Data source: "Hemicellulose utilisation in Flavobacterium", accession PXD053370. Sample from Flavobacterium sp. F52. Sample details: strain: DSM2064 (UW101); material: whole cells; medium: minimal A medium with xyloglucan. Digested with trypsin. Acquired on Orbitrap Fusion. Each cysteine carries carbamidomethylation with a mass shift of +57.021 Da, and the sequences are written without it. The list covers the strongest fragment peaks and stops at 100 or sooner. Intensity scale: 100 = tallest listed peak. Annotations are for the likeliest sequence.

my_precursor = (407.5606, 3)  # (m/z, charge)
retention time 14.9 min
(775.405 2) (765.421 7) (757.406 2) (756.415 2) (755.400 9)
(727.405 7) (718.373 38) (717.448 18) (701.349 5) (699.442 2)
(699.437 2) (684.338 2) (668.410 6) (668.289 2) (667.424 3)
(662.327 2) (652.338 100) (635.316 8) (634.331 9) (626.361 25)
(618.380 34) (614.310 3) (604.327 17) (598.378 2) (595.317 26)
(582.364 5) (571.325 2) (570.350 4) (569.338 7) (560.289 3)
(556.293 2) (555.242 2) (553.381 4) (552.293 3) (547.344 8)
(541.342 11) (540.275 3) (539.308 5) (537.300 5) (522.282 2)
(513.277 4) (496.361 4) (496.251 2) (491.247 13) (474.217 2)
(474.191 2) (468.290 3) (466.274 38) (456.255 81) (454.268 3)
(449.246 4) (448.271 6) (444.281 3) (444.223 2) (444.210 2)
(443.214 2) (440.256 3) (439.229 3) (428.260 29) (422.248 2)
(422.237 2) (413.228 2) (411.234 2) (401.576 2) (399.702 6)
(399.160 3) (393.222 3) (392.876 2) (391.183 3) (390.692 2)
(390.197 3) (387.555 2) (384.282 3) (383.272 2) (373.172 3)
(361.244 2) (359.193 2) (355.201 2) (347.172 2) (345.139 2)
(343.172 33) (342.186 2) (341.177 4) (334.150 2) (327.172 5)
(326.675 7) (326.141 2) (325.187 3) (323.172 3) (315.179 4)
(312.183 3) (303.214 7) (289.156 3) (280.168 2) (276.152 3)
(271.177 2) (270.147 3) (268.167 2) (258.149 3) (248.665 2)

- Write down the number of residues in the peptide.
  The peptide has 10 residues.

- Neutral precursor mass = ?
  1219.660 Da, i.e. (m/z − 1.00728) × 3.

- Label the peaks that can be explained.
  303.214,y2
466.274,y3
595.317,y4
652.338,y5
326.675,y5^2
765.421,y6
343.172,b3
456.255,b4
569.338,b5
626.361,b6
755.400,b7
449.246,y3-NH3
289.156,y4-H2O^2
634.331,y5-H2O
635.316,y5-NH3
326.141,b3-NH3
439.229,b4-NH3
315.179,a3
428.260,a4
541.342,a5
727.405,a7

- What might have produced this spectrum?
  1. GRELLGEYKR (99%)